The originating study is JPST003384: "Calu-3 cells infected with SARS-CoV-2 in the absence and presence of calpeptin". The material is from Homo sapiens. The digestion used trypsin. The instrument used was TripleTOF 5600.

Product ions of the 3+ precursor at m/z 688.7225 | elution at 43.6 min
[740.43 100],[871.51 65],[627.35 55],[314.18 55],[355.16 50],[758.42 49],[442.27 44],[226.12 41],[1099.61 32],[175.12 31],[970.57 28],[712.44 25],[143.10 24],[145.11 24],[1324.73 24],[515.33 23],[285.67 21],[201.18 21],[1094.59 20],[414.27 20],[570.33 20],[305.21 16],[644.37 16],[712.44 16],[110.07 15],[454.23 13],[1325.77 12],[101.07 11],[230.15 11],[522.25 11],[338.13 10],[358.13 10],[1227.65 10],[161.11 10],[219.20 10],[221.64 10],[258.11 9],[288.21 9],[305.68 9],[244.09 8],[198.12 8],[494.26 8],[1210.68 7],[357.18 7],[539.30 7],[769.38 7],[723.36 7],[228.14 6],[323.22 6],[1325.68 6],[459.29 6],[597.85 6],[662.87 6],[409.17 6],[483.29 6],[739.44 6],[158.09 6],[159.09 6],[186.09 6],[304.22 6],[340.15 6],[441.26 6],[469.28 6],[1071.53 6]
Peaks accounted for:
175.12,y1
288.21,y2
515.33,y4
644.37,y5
758.42,y6
871.51,y7
970.57,y8
1099.61,y9
1227.65,y10
1324.73,y11
662.87,y11^2+
442.27,b1
221.64,b1^2+
570.33,b2
285.67,b2^2+
627.35,b3
314.18,b3^2+
740.43,b4
1094.59,b7
158.09,y1-NH3
414.27,a1
712.44,a4
186.09,internal-QG
198.12,internal-PQ-CO
226.12,internal-PQ
228.14,internal-LN
355.16,internal-PQE
357.18,internal-QEV
454.23,internal-PQEV
110.07,imm. H
305.21,cleaved tag
Possible sequences:
1. [iTRAQ8plex]-HQGLPQEVLNENLLR 99%
PTMs: an iTRAQ 8-plex tag on the N-terminus; Theoretical neutral mass: 2063.1430 Da; Precursor mass error: +1.3 ppm; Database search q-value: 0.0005; Protein: Alpha-S1-casein (CSN1S1, P02662); Taxon: Bos taurus; Residues the ladder does not order: N12-L13